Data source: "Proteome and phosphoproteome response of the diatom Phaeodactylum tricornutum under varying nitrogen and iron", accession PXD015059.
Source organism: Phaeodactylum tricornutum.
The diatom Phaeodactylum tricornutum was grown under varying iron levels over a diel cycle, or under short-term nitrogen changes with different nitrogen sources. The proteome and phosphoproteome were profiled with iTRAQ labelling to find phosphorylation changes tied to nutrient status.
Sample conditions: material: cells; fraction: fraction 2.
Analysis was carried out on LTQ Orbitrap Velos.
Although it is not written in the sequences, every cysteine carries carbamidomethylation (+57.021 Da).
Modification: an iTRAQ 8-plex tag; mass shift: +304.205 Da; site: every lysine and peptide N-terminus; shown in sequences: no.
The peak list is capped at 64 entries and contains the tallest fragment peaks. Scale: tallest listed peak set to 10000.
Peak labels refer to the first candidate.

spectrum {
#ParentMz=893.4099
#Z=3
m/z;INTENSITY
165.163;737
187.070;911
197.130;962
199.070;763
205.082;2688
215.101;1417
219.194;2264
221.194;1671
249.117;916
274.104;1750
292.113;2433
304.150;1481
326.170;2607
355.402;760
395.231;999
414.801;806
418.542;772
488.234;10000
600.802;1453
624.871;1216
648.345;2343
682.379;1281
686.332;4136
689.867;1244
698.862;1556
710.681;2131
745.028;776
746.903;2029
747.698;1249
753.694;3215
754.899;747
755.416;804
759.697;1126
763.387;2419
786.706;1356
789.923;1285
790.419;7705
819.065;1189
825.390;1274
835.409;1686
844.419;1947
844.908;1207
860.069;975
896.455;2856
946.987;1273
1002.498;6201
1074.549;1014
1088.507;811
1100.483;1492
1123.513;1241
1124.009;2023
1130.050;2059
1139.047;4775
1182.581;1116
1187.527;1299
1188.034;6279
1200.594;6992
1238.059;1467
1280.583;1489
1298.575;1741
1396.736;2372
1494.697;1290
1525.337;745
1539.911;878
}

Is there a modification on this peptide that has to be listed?
Yes. Mods: phosphorylation on S13.

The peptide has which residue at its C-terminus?
Alanine, written A.

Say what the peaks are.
{"b9++": 790.419, "b16++": 1188.034, "b16-H3PO4++": 1139.047, "b11++": 896.455, "y2": 205.082, "b3": 648.345, "b8++": 746.903, "b15++ iso1": 1124.009, "y3": 304.150, "b7++": 682.379, "b12++": 946.987, "b15++": 1123.513, "b6++": 624.871, "y2-H2O": 187.070}

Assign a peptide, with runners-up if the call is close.
EDVPAKDESPDTS[+79.9663]DAEVDA
P(correct): 0.85
Alternative assignments: EDVPAKDESPDT[+79.9663]SDAEVDA (0.10)
Localization is not certain.

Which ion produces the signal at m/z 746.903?
The ion at m/z 746.903 is b8++, corresponding to the first 8 residues (EDVPAKDE), charge 2+.

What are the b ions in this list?
b3, b6, b7, b8, b9, b11, b12, b15 and b16.